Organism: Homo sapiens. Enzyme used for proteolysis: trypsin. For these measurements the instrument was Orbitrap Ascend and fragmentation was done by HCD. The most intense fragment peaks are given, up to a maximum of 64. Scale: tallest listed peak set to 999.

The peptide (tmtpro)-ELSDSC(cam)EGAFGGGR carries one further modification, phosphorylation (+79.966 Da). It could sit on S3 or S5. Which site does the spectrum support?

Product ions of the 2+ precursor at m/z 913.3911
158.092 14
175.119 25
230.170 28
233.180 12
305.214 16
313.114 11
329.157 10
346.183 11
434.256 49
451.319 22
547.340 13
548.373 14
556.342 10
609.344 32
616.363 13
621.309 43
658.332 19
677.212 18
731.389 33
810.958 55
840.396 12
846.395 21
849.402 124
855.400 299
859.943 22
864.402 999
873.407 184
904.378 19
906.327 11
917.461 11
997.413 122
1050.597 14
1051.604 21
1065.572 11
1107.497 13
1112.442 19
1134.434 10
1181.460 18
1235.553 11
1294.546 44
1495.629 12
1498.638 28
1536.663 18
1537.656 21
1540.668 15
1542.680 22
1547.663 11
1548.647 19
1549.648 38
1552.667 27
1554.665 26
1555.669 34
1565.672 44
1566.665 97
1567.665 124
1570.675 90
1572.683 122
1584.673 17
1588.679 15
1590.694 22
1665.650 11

S3 is the modified position, so the peptide reads (tmtpro)-ELS(ph)DSC(cam)EGAFGGGR. ion(s): y10 at 997.413 and y11 at 1112.442 | fits: S3 | does not fit: S5.

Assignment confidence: 99%
Peaks accounted for:
y1-NH3: 158.092
y1: 175.119
cleaved tag: 305.214
y4-NH3: 329.157
y4: 346.183
b1: 434.256
b2: 547.340
b3-H3PO4: 616.363
y7: 621.309
b4-H3PO4: 731.389
precursor-H3PO4²⁺: 864.402
precursor-H2O²⁺: 904.378
y10: 997.413
b7-H3PO4: 1107.497
y11: 1112.442
y12-H3PO4: 1181.460
b9-H3PO4: 1235.553
y13-H3PO4: 1294.546